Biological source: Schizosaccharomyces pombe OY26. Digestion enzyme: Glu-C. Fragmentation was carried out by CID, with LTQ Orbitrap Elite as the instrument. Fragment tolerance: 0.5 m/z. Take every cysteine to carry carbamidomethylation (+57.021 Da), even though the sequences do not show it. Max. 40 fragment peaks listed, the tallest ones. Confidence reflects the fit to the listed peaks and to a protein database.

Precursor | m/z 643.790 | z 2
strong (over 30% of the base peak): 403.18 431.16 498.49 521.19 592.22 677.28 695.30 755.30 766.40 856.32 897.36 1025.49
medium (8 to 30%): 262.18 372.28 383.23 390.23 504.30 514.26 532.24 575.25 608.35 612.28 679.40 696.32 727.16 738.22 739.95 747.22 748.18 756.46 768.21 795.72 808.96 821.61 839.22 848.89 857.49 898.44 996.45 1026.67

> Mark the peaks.
y2 262.18, y3 390.23, y4 521.19, y5 592.22, y6 755.30, y7 856.32, b4 431.16, b5 532.24, b6 695.30, b7 766.40, b8 897.36, b9 1025.49, y6-NH3 738.22, b5-H2O 514.26, b6-H2O 677.28, a4 403.18, b6 iso1 696.32, y6 iso1 756.46, y7 iso1 857.49, b8 iso1 898.44, b9 iso1 1026.67

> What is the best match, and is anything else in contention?
YGPITYAMQNE [confident, 99%]

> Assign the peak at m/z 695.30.
m/z 695.30 is identified as b6, representing the first 6 residues (YGPITY), charge 1+.